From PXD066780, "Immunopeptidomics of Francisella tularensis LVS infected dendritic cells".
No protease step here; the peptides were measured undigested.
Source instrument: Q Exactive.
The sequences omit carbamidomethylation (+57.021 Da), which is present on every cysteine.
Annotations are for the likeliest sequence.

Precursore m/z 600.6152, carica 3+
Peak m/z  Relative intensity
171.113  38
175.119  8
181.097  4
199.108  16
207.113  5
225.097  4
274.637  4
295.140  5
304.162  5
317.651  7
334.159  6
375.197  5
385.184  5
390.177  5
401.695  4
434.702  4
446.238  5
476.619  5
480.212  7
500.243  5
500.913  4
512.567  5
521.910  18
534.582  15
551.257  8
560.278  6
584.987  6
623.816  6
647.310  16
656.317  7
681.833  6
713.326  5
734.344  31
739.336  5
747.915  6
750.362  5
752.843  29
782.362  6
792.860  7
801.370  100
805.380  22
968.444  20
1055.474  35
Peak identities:
175.119 → y1 +R
304.162 → y2 +E
375.197 → y3 +A
446.238 → y4 +A
560.278 → y5 +N
647.310 → y6 +S
734.344 → y7 +S
805.380 → y8 +A
968.444 → y9 +Y
1055.474 → y10 +S
752.843 → y14++
801.370 → y15++ +P
534.582 → y15+++
199.108 → b2 +PT
713.326 → b14++
792.860 → y15-NH3++
181.097 → b2-H2O
171.113 → a2
225.097 → int(HS)
Ranked matches:
#1 PTPPSQHSYASSNAAER: very strong, 99%
Mods: none | Elemental formula: C75H114N24O28 | Calculated mass: 1798.8234 Da | Explained intensity: 72% | Backbone bonds with an ion: 12 of 16 | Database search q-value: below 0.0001 | Protein: Neurogenic locus notch homolog protein 2 (Notch2, O35516) | Measured neutral mass: 1798.824 Da | Order taken from the database: P1-T2, P4-H7